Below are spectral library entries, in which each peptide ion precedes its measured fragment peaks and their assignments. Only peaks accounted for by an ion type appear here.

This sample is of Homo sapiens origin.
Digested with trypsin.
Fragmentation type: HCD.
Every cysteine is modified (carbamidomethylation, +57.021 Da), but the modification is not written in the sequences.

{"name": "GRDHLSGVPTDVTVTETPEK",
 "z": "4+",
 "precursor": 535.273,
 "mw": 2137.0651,
 "peaks": [[145.06, 85, "SG internal"], [147.11, 96, "y1"], [171.11, 94, "PT-CO internal"], [173.13, 229, "LS-CO internal"], [181.10, 94, "PT-H2O internal"], [199.11, 158, "PT internal"], [201.12, 137, "LS internal"], [227.10, 127, "PE internal"], [276.15, 107, "y2"], [296.12, 247, "PTD-H2O internal"], [314.13, 685, "PTD internal"], [353.18, 125, "b7-H2O++"], [362.18, 309, "b7++"], [373.21, 688, "y3"], [411.71, 396, "b8++"], [413.20, 119, "VPTD internal"], [466.21, 172, "b4"], [474.26, 272, "y4"], [510.76, 104, "b10++"], [559.28, 138, "b11-H2O++"], [568.28, 925, "b11++"], [579.30, 115, "b5"], [603.30, 153, "y5"], [617.81, 124, "b12++"], [659.33, 257, "b13-H2O++"], [668.34, 57, "b13++"], [704.34, 958, "y6"], [723.35, 179, "b7"], [794.42, 356, "a8"], [803.41, 391, "y7"], [822.42, 1000, "b8"], [904.46, 197, "y8"], [1135.55, 112, "b11"]]}
Confidence in the match: very high, 99%